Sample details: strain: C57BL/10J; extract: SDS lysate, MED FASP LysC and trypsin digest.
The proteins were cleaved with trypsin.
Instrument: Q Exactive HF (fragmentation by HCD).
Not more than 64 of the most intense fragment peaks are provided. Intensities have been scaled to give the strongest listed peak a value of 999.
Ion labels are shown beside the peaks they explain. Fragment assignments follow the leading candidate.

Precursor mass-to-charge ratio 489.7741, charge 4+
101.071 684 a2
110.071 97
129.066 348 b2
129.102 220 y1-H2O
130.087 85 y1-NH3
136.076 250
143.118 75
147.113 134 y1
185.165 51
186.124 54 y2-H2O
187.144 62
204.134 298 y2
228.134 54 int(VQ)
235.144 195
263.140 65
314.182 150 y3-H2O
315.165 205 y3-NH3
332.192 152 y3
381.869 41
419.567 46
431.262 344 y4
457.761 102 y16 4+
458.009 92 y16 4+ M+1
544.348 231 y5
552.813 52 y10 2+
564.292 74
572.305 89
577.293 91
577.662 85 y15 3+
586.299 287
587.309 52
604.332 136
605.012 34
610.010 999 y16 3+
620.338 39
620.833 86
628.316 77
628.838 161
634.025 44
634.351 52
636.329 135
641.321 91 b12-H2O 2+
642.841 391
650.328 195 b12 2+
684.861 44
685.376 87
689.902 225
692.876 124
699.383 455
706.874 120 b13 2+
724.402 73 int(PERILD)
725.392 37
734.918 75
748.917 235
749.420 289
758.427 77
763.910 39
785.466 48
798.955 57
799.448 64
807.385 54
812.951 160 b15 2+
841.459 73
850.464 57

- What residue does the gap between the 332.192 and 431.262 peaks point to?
  The spacing comes out at 99.070. That corresponds to valine (V), residue mass 99.068.

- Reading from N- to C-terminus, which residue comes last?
  K, lysine.

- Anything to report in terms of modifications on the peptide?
  Nope.

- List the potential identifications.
  GAPERILDRCSTILVQGK
How sure: very strong